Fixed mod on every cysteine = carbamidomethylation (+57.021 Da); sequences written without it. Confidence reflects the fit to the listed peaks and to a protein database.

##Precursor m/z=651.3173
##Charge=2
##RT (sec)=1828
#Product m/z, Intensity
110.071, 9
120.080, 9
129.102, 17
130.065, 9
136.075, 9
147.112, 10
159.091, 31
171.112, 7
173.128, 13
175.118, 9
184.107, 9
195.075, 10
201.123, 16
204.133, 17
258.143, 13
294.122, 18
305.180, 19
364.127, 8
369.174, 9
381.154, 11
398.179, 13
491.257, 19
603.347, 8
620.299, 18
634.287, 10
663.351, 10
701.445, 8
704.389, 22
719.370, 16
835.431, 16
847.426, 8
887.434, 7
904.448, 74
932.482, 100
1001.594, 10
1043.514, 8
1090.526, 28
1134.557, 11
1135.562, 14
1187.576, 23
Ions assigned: 147.11 is y1 +K, 204.13 is y2 +G, 305.18 is y3 +T, 491.26 is y4 +W, 620.30 is y5 +E, 719.37 is y6 +V, 847.43 is y7 +Q, 904.45 is y8 +G, 1090.53 is y9 +W, 1187.58 is y10 +P, 398.18 is b3 +NPW, 129.10 is y1-H2O, 195.08 is b2-NH3, 381.15 is b3-NH3, 184.11 is a2, 159.09 is Imm-W
Proposed sequence: NPWGQVEWTGK
Reliability: confident
PTMs: none; Chemical formula: C60H84N16O17; Monoisotopic mass: 1300.6200 Da; Precursor error: +0.0 ppm; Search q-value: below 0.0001; Residues the ladder does not order: none

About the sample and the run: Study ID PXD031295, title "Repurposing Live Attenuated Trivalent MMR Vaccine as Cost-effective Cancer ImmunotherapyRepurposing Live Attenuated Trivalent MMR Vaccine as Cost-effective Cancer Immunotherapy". The sample derives from Mus musculus. The study tests whether intratumoral injection of the trivalent live attenuated measles, mumps and rubella vaccine controls tumors in syngeneic mouse models of hepatocellular and colorectal cancer. Subcutaneous Hepa 1-6 tumors treated with PBS or MMR were harvested at day 28, formalin-fixed and paraffin-embedded, and profiled by transcriptomics and label-free proteomics. Sample conditions: strain: Hepa 1-6 syngeneic tumor; material: tumor tissue, formalin-fixed paraffin-embedded. Protein cleavage by trypsin. Instrument: Orbitrap Exploris 480.